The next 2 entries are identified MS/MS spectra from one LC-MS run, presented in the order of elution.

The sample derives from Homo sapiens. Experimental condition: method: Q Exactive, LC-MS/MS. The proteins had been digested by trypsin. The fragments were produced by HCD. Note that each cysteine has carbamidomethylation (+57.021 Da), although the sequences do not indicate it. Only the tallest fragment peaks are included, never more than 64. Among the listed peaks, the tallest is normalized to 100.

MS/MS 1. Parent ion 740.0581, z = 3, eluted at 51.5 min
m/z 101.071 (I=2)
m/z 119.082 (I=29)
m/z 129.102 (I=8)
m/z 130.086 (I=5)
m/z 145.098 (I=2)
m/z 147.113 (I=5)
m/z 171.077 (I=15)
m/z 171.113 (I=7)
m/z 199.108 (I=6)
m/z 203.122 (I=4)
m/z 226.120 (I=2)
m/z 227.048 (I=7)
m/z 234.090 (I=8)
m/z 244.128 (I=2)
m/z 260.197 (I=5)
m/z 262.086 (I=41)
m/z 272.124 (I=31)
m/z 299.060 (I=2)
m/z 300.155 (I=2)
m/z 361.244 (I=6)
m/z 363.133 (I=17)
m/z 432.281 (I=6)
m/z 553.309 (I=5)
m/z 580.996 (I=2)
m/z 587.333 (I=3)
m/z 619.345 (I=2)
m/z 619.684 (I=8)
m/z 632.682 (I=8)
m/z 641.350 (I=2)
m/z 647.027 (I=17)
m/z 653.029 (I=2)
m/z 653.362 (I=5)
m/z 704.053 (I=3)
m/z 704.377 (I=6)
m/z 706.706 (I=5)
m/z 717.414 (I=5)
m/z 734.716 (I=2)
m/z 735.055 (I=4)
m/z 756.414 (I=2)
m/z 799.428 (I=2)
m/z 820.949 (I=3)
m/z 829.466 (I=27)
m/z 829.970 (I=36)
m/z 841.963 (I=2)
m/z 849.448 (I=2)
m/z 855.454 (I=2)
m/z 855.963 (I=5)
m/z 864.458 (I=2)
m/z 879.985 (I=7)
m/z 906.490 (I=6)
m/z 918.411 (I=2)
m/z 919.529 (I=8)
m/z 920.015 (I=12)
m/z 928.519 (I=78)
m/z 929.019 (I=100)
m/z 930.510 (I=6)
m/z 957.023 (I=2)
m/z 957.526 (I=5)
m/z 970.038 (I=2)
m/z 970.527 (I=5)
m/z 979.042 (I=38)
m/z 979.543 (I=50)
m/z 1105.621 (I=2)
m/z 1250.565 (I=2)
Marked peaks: y1-H2O+ (129.102); y1-NH3+ (130.086); y1+ (147.113); int(VA) (171.113); int(TP) (199.108); a2+ (234.090); y2+ (260.197); b2+ (262.086); int(TPT) (300.155); y3+ (361.244); b3+ (363.133); y4+ (432.281); int(PVERA) (553.309); y17+++ (619.345); y18+++ (653.029); y18+++ M+1 (653.362); y7+ (717.414); y15-NH3++ (820.949); y15++ (829.466); y15++ M+1 (829.970); y16++ (879.985); y17++ (928.519); y17++ M+1 (929.019); y18-H2O++ (970.038); y18-NH3++ (970.527); y18++ (979.042); y18++ M+1 (979.543); y10+ (1105.621)
Rank 1: TCTPTPVERAPYKGEVATLK, 99%
Formula: C97H160N26O31S; Explained intensity: 69%; Species: Homo sapiens; Residues the ladder does not order: T1-C2, P6-A10, P11-K13, G14-V16

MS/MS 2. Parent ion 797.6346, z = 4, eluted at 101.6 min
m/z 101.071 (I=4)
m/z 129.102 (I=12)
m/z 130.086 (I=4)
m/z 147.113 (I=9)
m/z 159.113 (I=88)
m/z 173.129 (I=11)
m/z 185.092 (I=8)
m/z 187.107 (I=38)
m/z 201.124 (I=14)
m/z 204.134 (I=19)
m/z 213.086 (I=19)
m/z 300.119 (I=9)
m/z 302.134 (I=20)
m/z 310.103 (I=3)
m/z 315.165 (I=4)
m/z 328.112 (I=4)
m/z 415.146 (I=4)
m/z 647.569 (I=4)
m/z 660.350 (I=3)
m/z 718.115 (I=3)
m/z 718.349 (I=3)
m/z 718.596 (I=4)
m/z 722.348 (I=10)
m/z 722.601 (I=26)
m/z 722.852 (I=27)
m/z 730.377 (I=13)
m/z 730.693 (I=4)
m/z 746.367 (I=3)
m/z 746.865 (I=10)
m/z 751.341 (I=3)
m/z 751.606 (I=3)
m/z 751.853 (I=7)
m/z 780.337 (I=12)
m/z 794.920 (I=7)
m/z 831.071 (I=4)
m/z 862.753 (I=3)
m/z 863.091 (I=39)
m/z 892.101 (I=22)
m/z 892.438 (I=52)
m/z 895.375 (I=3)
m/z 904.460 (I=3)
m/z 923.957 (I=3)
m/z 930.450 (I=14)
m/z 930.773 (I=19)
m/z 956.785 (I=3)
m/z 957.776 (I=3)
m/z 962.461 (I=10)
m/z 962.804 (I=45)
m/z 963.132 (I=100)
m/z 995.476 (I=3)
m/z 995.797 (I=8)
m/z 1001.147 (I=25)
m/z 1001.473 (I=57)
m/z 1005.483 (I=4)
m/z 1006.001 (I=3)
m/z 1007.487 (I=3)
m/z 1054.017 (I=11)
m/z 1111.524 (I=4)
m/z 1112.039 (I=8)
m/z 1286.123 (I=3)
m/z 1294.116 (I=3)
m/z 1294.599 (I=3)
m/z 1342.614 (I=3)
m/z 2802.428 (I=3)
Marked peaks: Q immonium (101.071); y1-H2O+ (129.102); y1-NH3+ (130.086); y1+ (147.113); a2+ (159.113); int(SP) (185.092); b2+ (187.107); y2+ (204.134); int(DP) (213.086); int(PDS) (300.119); b3+ (302.134); y3-H2O+ (315.165); int(DPD) (328.112); int(DPDS) (415.146); b15-H2O++ (718.349); y27++++ (722.348); y27++++ M+1 (722.601); y27++++ M+2 (722.852); y13++ (746.367); y7+ (780.337); y24+++ (863.091); y25+++ (892.101); y25+++ M+1 (892.438); y8+ (895.375); y26+++ (930.450); y27+++ (962.804); y27+++ M+1 (963.132); b28+++ (995.476); y28+++ (1001.147); y28+++ M+1 (1001.473); y24++ (1294.116)
Rank 1: SVDPDSPAEASGLRAQDRIVEVN(+0.98)GVCMEGK, 85%
Formula: C130H215N39O50S2; Explained intensity: 78%; Species: Homo sapiens; Residues the ladder does not order: S1-V2, P7-D17, R18-V22, G24-E28